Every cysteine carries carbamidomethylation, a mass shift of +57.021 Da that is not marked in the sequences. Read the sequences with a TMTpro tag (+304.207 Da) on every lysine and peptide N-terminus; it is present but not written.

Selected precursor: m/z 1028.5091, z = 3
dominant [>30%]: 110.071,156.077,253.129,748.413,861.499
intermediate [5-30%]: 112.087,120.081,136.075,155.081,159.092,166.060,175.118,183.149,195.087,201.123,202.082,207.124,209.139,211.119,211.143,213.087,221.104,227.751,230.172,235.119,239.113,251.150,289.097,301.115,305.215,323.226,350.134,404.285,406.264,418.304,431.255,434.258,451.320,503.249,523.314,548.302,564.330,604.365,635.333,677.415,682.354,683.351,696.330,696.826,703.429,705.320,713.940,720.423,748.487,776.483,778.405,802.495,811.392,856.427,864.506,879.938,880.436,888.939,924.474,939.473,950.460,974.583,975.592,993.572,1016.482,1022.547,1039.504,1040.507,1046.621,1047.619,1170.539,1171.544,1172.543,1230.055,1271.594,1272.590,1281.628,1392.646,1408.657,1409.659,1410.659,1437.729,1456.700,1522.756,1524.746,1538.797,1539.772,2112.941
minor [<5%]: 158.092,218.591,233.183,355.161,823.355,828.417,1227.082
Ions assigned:
- 175.118: y1 +R
- 682.354: y6
- 811.392: y7 +E
- 924.474: y8 +L
- 1039.504: y9 +D
- 1170.539: y10 +M
- 1271.594: y11 +T
- 1408.657: y12 +H
- 434.258: b1 +E
- 548.302: b2 +N
- 635.333: b3 +S
- 748.413: b4 +L
- 861.499: b5 +I
- 974.583: b6 +L
- 158.092: y1-17
- 406.264: a1
- 720.423: a4
- 301.115: int. AGGD
- 110.071: Imm-H
- 112.087: Imm-R-17
- 120.081: Imm-F
- 305.215: cleaved tag
- 1040.507: y9 13C
- 1171.544: y10 13C
- 1172.543: y10 13C2
- 1409.659: y12 13C
- 1410.659: y12 13C2
Possible peptides:
1) ENSLILAGGDCQLHTMDLETGTFTR (99%)
Calculated mass: 3082.5024 Da
Error: +1.0 ppm
Share of listed intensity explained: 38%
Bond coverage: 14 of 24
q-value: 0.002
Protein: THO complex subunit 6 (THOC6, Q86W42)
Residues: 138-162
Organism: Homo sapiens
Neutral mass: 3082.505 Da
Order not shown by the fragments: A7-L13, T20-T24

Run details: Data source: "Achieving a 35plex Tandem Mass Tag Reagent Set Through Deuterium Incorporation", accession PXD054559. organism=Homo sapiens. Conditions of this sample: material: cells. Digestion of the proteins employed trypsin. Fragmentation method: HCD.